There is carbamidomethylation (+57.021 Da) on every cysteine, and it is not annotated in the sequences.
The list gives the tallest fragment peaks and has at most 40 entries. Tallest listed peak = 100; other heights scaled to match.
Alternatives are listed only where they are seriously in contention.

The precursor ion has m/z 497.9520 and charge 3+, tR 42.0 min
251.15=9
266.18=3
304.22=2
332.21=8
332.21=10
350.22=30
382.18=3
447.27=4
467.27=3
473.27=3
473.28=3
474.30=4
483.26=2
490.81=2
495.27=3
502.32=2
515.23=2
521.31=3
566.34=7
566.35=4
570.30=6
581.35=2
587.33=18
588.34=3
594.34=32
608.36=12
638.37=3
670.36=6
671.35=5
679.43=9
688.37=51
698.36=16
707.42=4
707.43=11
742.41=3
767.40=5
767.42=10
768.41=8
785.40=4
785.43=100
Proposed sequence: HLVPFLPTNANIR
Probability: 0.99
Competing matches: none in contention
Molecular formula: C69H110N20O17 | Explained intensity: 72% | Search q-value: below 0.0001 | Protein match: glycine dehydrogenase (aminomethyl-transferring) (gcvP, A0A3M7TGG4) | Position in protein: 723-735 | Species: Chryseobacterium nematophagum | Neutral mass: 1490.834 Da
Labelled peaks:
m/z 473.28: y4
m/z 587.33: y5
m/z 688.37: y6
m/z 785.43: y7
m/z 251.15: b2
m/z 350.22: b3
m/z 447.27: b4
m/z 594.34: b5
m/z 707.42: b6
m/z 570.30: y5-NH3
m/z 670.36: y6-H2O
m/z 671.35: y6-NH3
m/z 767.42: y7-H2O
m/z 332.21: b3-H2O
m/z 566.35: a5
m/z 679.43: a6

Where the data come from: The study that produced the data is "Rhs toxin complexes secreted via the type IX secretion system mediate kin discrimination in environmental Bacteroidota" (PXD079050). The sample was sourced from Chryseobacterium nematophagum. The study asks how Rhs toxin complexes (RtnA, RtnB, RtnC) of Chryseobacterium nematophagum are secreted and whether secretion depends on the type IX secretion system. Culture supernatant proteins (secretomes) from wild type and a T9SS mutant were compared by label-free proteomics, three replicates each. Sample conditions: material: culture supernatant (secreted proteins); time: overnight culture; extract: TCA precipitation. Proteolysis was carried out with trypsin. The experiment used timsTOF HT as its mass spectrometer.